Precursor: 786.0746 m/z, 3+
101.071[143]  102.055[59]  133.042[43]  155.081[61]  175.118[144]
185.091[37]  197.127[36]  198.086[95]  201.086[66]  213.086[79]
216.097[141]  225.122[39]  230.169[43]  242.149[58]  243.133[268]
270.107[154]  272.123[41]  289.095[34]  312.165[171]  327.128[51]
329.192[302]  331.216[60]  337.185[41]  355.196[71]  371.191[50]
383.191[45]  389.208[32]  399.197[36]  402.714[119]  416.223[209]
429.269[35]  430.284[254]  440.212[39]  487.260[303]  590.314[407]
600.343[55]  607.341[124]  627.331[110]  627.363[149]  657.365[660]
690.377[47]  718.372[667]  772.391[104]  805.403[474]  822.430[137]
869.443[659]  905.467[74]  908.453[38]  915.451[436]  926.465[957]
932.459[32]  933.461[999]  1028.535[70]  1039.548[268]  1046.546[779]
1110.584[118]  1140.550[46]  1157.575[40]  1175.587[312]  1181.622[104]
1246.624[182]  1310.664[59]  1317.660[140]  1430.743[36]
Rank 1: (+229.16)-TVC(+57.02)QSQLEAALGPDGIASPGR
Assignment confidence: 0.99
Close rivals: -
Modifications: a TMT 6/10/11-plex tag on the N-terminus and carbamidomethylation on C3; Elemental formula: C96[13C]4H167N28[15N]O34S; Calculated mass: 2355.2055 Da; Precursor mass error: -1.5 ppm; Share of listed intensity explained: 92%; Backbone bonds with an ion: 19 of 20; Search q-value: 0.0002; Species: Nematostella vectensis
Peak identities:
y1 175.12
y3 329.19
y4 416.22
y5 487.26
y6 600.34
y7 657.37
y8 772.39
y9 869.44
y10 926.47
y11 1039.55
y12 1110.58
y13 1181.62
y14 1310.66
b1 331.22
b2 430.28
b3 590.31
b4 718.37
b5 805.40
b6 933.46
b7 1046.55
b8 1175.59
b9 1246.62
b10 1317.66
b11 1430.74
y3-NH3 312.17
y4-NH3 399.20
y10-H2O 908.45
b6-H2O 915.45
b7-H2O 1028.54
b8-H2O 1157.58
a4 690.38
a6 905.47
int GP 155.08
int SP 185.09
int QS-H2O 198.09
int EA 201.09
int PD 213.09
int QS 216.10
int LE-H2O 225.12
int QL 242.15
int LE 243.13
int GPD 270.11
int EAA 272.12
int C(+57.02)Q 289.10
int GPDG 327.13
int QLE 371.19
int LGPD 383.19
imm(Q) 101.07
imm(E) 102.06
imm(C(cam)) 133.04
tag ion 230.17

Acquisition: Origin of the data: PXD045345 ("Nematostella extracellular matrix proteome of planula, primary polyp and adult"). Biological source: Nematostella vectensis. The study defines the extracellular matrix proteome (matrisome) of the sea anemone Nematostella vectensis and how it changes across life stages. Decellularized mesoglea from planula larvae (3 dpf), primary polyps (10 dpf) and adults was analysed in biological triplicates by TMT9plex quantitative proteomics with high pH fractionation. Recorded for this sample: material: decellularized mesoglea (extracellular matrix). Digestion protease: trypsin. Acquisition instrument: Q Exactive.